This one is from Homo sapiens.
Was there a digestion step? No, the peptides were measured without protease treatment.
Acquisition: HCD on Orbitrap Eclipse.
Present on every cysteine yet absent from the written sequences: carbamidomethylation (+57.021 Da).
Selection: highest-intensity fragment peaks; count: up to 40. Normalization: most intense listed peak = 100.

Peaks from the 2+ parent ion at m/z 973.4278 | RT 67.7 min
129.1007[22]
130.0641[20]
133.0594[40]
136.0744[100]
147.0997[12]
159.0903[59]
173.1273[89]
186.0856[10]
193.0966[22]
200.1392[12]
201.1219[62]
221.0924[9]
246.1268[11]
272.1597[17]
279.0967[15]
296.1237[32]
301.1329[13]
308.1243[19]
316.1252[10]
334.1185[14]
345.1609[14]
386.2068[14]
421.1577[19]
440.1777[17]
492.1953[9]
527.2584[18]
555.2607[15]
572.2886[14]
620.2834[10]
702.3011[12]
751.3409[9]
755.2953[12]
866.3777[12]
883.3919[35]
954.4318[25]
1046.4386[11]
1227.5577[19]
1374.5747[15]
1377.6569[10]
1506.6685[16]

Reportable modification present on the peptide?
Yes; oxidation on M6.

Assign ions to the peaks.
{"y1": 133.0594, "Y immonium": 136.0744, "W immonium": 159.0903, "a2": 173.1273, "AN internal": 186.0856, "GY-28 internal": 193.0966, "AK internal": 200.1392, "b2": 201.1219, "GY internal": 221.0924, "b3": 272.1597, "y2-17": 279.0967, "y2": 296.1237, "SGY internal": 308.1243, "WM(ox) internal": 334.1185, "CLA internal": 345.1609, "b4": 386.2068, "M(ox)CL internal": 421.1577, "y4": 440.1777, "M(ox)CLA internal": 492.1953, "b5-17": 555.2607, "b5": 572.2886, "b6-17": 702.3011, "y6": 755.2953, "y7-17": 866.3777, "y7": 883.3919, "y8": 954.4318, "b9-17": 1046.4386, "y10": 1227.5577, "y11": 1374.5747, "b11": 1377.6569, "b12": 1506.6685}

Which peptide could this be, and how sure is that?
{"SLANWM(ox)CLAKWESGYN": "99%"}

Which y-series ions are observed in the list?
y1, y2, y4, y6, y7, y8, y10 and y11.